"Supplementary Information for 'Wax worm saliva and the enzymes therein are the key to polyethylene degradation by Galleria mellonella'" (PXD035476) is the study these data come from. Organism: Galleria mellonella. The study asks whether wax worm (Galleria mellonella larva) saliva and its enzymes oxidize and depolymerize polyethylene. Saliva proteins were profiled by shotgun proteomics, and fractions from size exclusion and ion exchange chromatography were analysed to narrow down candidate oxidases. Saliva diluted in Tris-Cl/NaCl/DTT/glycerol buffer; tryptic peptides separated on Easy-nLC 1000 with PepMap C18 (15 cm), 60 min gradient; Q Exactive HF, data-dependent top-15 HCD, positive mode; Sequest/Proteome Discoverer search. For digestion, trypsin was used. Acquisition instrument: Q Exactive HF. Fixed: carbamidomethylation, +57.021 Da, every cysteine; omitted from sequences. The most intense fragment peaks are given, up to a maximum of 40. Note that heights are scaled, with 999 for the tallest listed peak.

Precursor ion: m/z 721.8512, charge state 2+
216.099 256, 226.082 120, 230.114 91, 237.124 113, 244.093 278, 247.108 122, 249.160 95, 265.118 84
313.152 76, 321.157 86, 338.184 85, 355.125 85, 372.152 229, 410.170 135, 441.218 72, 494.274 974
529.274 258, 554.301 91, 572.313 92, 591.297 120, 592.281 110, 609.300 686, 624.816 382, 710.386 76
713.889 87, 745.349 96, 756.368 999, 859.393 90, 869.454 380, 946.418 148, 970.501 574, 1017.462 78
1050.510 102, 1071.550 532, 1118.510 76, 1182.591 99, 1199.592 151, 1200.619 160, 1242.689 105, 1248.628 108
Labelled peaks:
338.184 → y2 +YR
494.274 → y4 +GV
609.300 → y5 +N[+0.9840]
756.368 → y6 +F
869.454 → y7 +L
970.501 → y8 +T
1071.550 → y9 +T
244.093 → b2 +NE
372.152 → b3 +Q
321.157 → y2-NH3
1182.591 → y10-NH3
591.297 → y10-H2O 2+
226.082 → b2-H2O
355.125 → b3-NH3
216.099 → a2
230.114 → int(QT)
Potential peptides:
  NEQTTLFN[+0.9840]GVYR (very strong)
Modifications: deamidation on N8 | Chemical formula: C63H95N17O22 | Calculated monoisotopic mass: 1441.6838 Da | Precursor mass error: +2.8 ppm | Backbone bonds with an ion: 8 of 11 | From protein: Antichymotrypsin-2 isoform X9 (SPN9, A0A3G1T1E7) | Residues: 383-394 | Neutral mass: 1441.688 Da | Stretches of unproven order: N1-E2, G9-V10, Y11-R12